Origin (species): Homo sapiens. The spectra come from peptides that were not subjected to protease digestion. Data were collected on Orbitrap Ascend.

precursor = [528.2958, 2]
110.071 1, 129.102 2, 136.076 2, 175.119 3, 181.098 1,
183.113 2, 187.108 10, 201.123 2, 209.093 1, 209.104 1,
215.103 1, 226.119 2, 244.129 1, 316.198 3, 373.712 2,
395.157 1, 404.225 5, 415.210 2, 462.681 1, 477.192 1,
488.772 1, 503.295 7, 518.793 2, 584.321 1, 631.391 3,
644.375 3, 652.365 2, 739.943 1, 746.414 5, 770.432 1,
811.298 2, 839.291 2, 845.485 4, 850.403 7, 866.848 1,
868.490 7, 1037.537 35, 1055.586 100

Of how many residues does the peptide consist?
Residues: 9.

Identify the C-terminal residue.
Arginine, i.e. R.

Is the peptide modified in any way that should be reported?
Yes. Modification list: cyclisation to pyroglutamate on the N-terminus.

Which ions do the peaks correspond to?
precursor	1055.586
y4	503.295
y3	404.225
y6	746.414
y7	845.485
y1	175.119
y5^2	316.198
y5	631.391
y6^2	373.712
b6	652.365
a2	183.113

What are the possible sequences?
[Gln->pyro-Glu]-QVVDKVTQR
Assignment confidence: high, 99%

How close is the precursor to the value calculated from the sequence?
The theoretical m/z is 528.2958, which gives an error of -0.1 ppm.

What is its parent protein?
Sp110 nuclear body protein (SP110, Q9HB58), residues 390 to 398.

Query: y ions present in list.
y1, y3, y4, y5, y6 and y7.

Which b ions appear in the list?
b6.